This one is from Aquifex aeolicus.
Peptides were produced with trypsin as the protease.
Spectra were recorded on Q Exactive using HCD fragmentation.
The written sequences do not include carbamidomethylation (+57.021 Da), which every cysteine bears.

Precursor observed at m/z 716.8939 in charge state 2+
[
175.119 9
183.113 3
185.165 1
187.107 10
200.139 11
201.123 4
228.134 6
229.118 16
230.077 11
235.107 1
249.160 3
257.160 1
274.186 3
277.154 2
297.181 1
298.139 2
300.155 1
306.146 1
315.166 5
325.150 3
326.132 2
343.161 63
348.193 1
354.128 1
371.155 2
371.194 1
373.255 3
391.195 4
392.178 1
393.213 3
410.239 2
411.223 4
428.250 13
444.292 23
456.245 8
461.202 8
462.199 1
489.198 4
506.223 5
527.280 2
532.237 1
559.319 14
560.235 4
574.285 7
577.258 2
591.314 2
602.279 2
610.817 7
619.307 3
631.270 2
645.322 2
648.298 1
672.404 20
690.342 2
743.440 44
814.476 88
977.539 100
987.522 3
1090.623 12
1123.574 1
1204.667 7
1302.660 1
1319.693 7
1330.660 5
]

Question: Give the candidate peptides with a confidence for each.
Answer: IDNLYAAIDAVVR
Confidence in the match: 99%

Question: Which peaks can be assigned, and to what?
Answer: 175.119 y1, 274.186 y2, 373.255 y3, 444.292 y4, 559.319 y5, 672.404 y6, 743.440 y7, 814.476 y8, 977.539 y9, 1090.623 y10, 1204.667 y11, 1319.693 y12, 229.118 b2, 343.161 b3, 456.245 b4, 619.307 b5, 690.342 b6, 257.160 y2-NH3, 1302.660 y12-NH3, 325.150 b3-H2O, 326.132 b3-NH3, 602.279 b5-NH3, 201.123 a2, 315.166 a3, 428.250 a4, 591.314 a5, 200.139 int NL-CO, 228.134 int NL, 230.077 int DN, 235.107 int YA, 249.160 int LY-CO, 277.154 int LY, 300.155 int AID, 306.146 int YAA, 348.193 int LYA, 371.194 int AAID, 391.195 int NLY, 506.223 int DNLY

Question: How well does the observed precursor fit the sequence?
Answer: The calculated m/z is 716.8934, so the error is +0.7 ppm.